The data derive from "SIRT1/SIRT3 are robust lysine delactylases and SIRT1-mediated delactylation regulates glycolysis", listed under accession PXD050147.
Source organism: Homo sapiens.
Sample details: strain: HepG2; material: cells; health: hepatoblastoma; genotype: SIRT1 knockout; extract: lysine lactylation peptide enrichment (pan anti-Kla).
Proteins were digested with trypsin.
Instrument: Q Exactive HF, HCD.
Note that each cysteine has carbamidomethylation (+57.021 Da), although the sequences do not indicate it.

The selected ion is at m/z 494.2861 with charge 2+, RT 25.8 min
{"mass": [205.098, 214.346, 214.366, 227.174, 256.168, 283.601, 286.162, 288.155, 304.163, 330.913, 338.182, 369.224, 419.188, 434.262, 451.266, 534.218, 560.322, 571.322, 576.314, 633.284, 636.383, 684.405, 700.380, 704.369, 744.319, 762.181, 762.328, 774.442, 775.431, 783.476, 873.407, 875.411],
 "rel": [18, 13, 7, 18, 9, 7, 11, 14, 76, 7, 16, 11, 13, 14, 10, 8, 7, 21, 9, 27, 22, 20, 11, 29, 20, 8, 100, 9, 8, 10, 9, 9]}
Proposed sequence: GFVLHK[+72.0211]SK
How sure: leaning
Close rivals: GFVLHKSK[+72.0211] (doubtful)
The doubt is over which residue is modified.
Source protein: SERPINE1 mRNA-binding protein 1 (SERBP1, Q8NC51); Position in protein: 322-329; Taxon: Homo sapiens
Fragment assignments (first sequence): 434.262: y3, 571.322: y4, 286.162: y4++, 684.405: y5, 783.476: y6, 205.098: b2, 451.266: int LHK[+72.0211]